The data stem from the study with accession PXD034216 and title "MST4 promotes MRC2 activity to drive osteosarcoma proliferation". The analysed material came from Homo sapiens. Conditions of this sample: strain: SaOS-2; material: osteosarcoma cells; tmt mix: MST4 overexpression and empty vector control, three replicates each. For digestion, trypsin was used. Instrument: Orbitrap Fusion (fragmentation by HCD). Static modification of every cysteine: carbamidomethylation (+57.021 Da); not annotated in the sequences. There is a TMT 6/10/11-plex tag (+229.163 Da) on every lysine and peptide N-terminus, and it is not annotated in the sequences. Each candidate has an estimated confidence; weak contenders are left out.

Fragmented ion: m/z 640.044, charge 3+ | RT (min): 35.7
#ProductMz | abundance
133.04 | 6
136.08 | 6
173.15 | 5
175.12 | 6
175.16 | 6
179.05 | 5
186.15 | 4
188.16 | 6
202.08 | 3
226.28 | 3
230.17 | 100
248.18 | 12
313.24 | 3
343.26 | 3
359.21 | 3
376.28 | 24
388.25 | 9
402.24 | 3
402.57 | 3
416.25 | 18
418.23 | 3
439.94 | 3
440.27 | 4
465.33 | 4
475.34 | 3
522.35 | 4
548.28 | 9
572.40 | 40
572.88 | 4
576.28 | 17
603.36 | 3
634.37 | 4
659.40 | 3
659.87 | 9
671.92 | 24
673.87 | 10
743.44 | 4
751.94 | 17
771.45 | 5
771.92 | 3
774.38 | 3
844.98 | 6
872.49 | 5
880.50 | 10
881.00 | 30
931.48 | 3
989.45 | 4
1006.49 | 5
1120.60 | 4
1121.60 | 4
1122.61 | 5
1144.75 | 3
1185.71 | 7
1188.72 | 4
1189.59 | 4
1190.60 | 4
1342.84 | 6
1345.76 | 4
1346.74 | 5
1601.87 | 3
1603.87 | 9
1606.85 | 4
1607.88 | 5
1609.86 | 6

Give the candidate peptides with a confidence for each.
#1 WCPTTNKPVK, probability 0.99

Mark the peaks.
{"376.28": "y1", "475.34": "y2", "572.40": "y3", "465.33": "y4(2+)", "522.35": "y5(2+)", "1144.75": "y6", "572.88": "y6(2+)", "1342.84": "y8", "671.92": "y8(2+)", "751.94": "y9(2+)", "416.25": "b1", "576.28": "b2", "774.38": "b4", "1346.74": "b7", "673.87": "b7(2+)", "771.92": "b9(2+)", "743.44": "y9-NH3(2+)", "388.25": "a1", "548.28": "a2", "634.37": "p-NH3(3+)", "771.45": "int(PTTNK)", "133.04": "imm(C(cam))", "230.17": "whole tag"}

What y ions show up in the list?
y1, y2, y3, y4, y5, y6, y8 and y9.

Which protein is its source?
HMG box transcription factor BBX (BBX, Q8WY36), residues 149 to 158.

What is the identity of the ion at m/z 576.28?
m/z 576.28 is labelled b2, which refers to the first 2 residues (WC), charge 1+.

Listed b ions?
b1, b2, b4, b7 and b9.